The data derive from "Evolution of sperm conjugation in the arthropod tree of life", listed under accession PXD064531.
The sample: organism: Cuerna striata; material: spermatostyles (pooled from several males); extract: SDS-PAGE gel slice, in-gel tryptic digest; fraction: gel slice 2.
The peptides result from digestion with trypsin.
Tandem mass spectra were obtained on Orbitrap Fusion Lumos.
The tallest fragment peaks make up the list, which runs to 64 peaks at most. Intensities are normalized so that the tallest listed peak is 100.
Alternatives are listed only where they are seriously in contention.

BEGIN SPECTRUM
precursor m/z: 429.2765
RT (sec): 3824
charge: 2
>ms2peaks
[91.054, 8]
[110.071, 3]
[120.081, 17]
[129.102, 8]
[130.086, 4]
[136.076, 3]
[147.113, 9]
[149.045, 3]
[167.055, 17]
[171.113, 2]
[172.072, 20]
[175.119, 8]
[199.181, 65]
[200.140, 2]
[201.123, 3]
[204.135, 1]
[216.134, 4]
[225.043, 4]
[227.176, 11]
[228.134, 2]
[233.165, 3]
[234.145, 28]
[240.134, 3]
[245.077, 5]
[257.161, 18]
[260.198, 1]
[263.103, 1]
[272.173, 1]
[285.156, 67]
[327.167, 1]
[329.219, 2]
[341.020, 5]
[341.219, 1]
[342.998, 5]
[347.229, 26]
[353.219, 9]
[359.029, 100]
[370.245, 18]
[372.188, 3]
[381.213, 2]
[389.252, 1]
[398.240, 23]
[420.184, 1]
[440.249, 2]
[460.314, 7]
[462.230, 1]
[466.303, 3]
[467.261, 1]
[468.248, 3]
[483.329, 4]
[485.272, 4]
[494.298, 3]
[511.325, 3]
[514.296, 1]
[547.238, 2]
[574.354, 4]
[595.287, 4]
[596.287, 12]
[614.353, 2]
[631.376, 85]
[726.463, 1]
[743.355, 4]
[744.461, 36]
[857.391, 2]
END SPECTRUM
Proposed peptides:
  LLGNIISK | medium, 75%
  ILGNIISK | very low, 20%
The I/L forms fit the peaks equally well.
Peaks accounted for for the leading candidate:
y1: 147.113
y2: 234.145
y3: 347.229
y4: 460.314
y5: 574.354
y6: 631.376
y7: 744.461
b2: 227.176
b4: 398.240
b5: 511.325
y1-H2O: 129.102
y1-NH3: 130.086
y2-H2O: 216.134
y3-H2O: 329.219
y6-NH3: 614.353
b4-NH3: 381.213
b5-NH3: 494.298
a2: 199.181
a4: 370.245
a5: 483.329
int LG: 171.113
int GN: 172.072
int NI-CO: 200.140
int IS: 201.123
int NI: 228.134
int LGN: 285.156
int NII: 341.219